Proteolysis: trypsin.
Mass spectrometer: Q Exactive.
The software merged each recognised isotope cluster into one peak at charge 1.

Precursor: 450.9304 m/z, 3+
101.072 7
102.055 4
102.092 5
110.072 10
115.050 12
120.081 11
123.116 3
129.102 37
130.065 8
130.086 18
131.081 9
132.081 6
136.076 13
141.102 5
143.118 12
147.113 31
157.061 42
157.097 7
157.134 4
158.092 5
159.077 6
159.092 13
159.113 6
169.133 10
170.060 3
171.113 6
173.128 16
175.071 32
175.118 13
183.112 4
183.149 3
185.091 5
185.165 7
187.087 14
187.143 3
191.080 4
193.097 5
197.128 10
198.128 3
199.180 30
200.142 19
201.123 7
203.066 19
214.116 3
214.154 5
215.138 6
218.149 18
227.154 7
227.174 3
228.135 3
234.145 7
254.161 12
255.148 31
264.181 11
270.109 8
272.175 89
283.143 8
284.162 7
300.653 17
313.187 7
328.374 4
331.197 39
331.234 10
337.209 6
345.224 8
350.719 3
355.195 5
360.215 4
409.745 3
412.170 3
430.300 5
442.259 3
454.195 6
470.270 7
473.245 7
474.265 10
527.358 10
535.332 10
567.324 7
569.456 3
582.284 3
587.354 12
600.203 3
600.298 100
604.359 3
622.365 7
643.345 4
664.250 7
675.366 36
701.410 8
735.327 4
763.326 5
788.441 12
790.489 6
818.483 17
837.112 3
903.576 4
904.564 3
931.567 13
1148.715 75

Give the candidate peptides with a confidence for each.
  SDPRPLASPVIAK | high

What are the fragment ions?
[(129.102, "y1-H2O+"), (130.086, "y1-NH3+"), (147.113, "y1+"), (175.071, "a2+"), (201.123, "y2-NH3+"), (203.066, "b2+"), (218.149, "y2+"), (264.181, "y5++"), (284.162, "int(SPV)"), (331.234, "y3+"), (355.195, "int(ASPV)"), (430.300, "y4+"), (527.358, "y5+"), (535.332, "int(PRPLA)"), (567.324, "b11++"), (622.365, "int(PRPLAS)"), (1148.715, "y11+")]

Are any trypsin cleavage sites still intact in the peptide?
No missed cleavages.

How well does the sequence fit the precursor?
m/z calculated: 450.9295. Resulting error: +2.0 ppm.

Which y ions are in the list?
y1, y2, y3, y4, y5 and y11.

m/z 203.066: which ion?
Ion b2+ is the peak at m/z 203.066: the first 2 residues (SD), charge 1+.